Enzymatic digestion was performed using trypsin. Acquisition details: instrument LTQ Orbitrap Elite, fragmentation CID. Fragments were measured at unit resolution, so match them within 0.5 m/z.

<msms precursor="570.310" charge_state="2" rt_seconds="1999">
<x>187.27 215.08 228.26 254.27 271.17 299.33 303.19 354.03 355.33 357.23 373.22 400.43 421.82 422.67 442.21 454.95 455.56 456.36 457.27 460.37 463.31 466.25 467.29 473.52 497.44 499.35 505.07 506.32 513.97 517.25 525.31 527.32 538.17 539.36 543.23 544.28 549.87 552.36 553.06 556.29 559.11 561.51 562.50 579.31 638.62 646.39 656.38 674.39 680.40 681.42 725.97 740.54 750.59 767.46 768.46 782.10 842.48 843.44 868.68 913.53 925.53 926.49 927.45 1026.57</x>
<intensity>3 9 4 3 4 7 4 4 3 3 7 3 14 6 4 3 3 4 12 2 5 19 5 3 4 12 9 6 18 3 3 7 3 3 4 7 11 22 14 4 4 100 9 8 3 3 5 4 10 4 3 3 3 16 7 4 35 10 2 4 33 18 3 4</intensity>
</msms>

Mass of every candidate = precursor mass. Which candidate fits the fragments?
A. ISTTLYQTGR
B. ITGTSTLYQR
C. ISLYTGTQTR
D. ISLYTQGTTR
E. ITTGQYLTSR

B.

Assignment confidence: 0.99
Labelled peaks: 215.08 is b2, 254.27 is b3-H2O, 303.19 is y2, 355.33 is b4-H2O, 373.22 is b4, 442.21 is b5-H2O, 460.37 is b5, 463.31 is y8 2+, 466.25 is y3, 467.29 is y3 M+1, 513.97 is y9 2+, 543.23 is b6-H2O, 561.51 is parent-H2O 2+, 579.31 is y4, 646.39 is a7, 656.38 is b7-H2O, 674.39 is b7, 680.40 is y5, 681.42 is y5 M+1, 767.46 is y6, 768.46 is y6 M+1, 925.53 is y8, 926.49 is y8 M+1, 1026.57 is y9